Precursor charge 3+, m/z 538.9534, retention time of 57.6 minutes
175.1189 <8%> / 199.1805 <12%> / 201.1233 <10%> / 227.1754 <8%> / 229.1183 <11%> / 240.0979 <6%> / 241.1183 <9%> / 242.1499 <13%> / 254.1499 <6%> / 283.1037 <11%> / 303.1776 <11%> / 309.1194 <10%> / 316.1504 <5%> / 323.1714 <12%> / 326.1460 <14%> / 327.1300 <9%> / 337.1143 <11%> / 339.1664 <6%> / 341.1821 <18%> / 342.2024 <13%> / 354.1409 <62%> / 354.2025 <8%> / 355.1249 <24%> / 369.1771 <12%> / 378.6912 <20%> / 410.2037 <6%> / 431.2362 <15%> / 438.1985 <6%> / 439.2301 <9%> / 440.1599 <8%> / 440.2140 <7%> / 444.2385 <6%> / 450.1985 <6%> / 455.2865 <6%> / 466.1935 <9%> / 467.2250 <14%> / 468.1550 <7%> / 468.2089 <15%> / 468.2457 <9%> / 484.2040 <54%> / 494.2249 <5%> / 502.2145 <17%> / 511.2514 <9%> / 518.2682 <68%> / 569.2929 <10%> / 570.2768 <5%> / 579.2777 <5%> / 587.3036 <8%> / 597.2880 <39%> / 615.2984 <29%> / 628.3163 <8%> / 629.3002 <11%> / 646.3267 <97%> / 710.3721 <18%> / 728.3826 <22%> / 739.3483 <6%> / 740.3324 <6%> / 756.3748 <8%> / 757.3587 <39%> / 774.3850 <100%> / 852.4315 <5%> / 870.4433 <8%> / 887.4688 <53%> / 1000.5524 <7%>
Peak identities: {"175.1189": "y1 +R", "303.1776": "y2 +Q", "431.2362": "y3 +Q", "518.2682": "y4 +S", "646.3267": "y5 +Q", "774.3850": "y6 +Q", "887.4688": "y7 +I", "444.2385": "y7^2", "1000.5524": "y8 +I", "502.2145": "b5", "615.2984": "b6 +I", "728.3826": "b7 +I", "628.3163": "y5-H2O", "629.3002": "y5-NH3", "756.3748": "y6-H2O", "757.3587": "y6-NH3", "378.6912": "y6-H2O^2", "870.4433": "y7-NH3", "369.1771": "b4-H2O", "484.2040": "b5-H2O", "597.2880": "b6-H2O", "710.3721": "b7-H2O", "587.3036": "a6", "199.1805": "internal-II-CO", "201.1233": "internal-SI", "227.1754": "internal-II", "229.1183": "internal-ID", "242.1499": "internal-IQ", "316.1504": "internal-SID", "342.2024": "internal-IDI", "455.2865": "internal-IDII"}
Top hit: EGSIDIIIQQSQQR, probability 99%
Mods: none
Formula: C67H115N21O25
Share of listed intensity explained: 68%
Protein: Mitochondrial morphogenesis protein SLD7 (SLD7, Q08457)
Residues: 150-163
Taxon: Saccharomyces cerevisiae
Neutral mass: 1613.838 Da

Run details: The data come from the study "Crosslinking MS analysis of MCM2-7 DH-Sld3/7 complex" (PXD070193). The material is from Saccharomyces cerevisiae. Conditions of this sample: run type: fraction series; material: purified MCM2-7 double hexamer-Sld3/Sld7 protein complex; treatment: BS3 crosslinking; dose: 5 mM BS3; extract: tryptic peptides, size exclusion enriched crosslinked peptides; fraction: SEC fraction 10. Proteolysis was carried out with trypsin. Run on Orbitrap Fusion Lumos.